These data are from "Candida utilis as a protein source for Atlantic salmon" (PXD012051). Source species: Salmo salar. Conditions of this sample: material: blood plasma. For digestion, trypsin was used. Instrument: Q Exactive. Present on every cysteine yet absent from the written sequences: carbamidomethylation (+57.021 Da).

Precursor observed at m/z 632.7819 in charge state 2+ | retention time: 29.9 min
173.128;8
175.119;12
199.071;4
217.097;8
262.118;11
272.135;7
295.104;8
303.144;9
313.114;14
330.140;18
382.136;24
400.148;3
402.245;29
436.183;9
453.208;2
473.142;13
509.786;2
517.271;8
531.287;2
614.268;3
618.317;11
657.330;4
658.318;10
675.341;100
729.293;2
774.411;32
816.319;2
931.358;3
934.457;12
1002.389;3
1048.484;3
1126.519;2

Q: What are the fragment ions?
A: 175.119 y1 +R | 402.245 y3 +LN | 517.271 y4 +D | 618.317 y5 +T | 675.341 y6 +G | 774.411 y7 +V | 1048.484 y9 +NC | 272.135 y2-NH3 | 657.330 y6-H2O | 658.318 y6-NH3 | 199.071 b2-H2O | 313.114 b3-H2O | 473.142 b4-H2O

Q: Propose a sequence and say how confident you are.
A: ESNCVGTDLNR - almost certain, 99%

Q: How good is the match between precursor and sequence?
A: Error -1.7 ppm vs. calculated m/z 632.7830.

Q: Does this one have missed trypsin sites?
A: Missed cleavages: none.